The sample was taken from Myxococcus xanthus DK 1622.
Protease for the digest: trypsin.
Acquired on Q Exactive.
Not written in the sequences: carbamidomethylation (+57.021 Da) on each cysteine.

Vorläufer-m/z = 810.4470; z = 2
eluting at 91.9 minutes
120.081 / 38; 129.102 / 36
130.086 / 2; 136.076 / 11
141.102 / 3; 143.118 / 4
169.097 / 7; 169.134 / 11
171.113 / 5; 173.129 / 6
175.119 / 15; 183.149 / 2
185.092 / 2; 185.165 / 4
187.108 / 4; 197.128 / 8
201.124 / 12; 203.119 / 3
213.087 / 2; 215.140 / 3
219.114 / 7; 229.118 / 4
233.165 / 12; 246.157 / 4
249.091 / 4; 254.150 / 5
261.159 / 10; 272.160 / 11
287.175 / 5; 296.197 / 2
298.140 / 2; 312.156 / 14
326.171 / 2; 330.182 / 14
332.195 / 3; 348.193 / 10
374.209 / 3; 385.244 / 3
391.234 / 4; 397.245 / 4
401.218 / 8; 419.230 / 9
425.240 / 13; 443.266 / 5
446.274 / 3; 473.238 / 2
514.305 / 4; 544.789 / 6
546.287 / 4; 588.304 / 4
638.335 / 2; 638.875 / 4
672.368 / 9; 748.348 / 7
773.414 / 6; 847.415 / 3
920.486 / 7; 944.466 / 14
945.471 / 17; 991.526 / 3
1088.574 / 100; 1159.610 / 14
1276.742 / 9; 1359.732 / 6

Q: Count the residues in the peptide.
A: It contains 15 residues.

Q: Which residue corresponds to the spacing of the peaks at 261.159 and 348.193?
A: That is a gap of 87.034, so it matches serine (S) (residue mass 87.032).

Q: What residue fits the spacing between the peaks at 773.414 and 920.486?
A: The gap comes to 147.072. The residue that fits is phenylalanine (F), residue mass 147.068.

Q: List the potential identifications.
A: FLSLAPAFTPELASR, secure

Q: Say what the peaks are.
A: 175.119 y1, 446.274 y4, 672.368 y6, 773.414 y7, 920.486 y8, 991.526 y9, 1088.574 y10, 544.789 y10(2+), 1159.610 y11, 1359.732 y13, 261.159 b2, 348.193 b3, 330.182 b3-18, 443.266 b4-18, 514.305 b5-18, 233.165 a2, 141.102 int. AP-28, 169.097 int. AP, 173.129 int. LS-28, 201.124 int. LS, 219.114 int. AF, 254.150 int. SLA-18, 272.160 int. SLA, 385.244 int. LSLA, 120.081 Imm-F

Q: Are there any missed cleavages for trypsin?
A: None present.

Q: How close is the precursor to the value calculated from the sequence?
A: Referenced to the computed m/z of 810.4432, the error is +4.7 ppm.